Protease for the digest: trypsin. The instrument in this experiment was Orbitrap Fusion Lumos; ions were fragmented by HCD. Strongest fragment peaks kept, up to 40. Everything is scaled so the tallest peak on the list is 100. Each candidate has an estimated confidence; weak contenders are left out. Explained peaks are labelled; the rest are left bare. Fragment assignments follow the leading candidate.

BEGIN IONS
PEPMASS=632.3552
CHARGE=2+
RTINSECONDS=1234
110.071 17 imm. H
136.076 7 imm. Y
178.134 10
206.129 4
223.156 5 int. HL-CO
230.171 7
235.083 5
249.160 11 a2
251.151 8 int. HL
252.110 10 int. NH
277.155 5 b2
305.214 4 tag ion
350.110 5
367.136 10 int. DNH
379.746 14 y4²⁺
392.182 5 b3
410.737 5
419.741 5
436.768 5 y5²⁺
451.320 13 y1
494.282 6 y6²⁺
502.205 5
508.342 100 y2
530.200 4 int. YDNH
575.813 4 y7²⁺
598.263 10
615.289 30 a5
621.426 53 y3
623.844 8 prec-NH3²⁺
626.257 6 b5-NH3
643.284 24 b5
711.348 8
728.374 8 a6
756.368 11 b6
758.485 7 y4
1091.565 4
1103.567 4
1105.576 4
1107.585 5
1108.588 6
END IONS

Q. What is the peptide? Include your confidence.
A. LYDNHLGK[TMTpro]
Confidence: almost certain
Also possible: none in contention

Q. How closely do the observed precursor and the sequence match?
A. +1.2 ppm, based on a calculated m/z of 632.3545.

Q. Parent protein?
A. Myosin-6 (Myh6, Q02566), residues 553 to 560 (shared; other genes: 1).

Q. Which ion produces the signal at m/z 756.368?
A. Ion b6 is the peak at m/z 756.368: the first 6 residues (LYDNHL), charge 1+.

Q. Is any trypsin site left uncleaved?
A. It has none.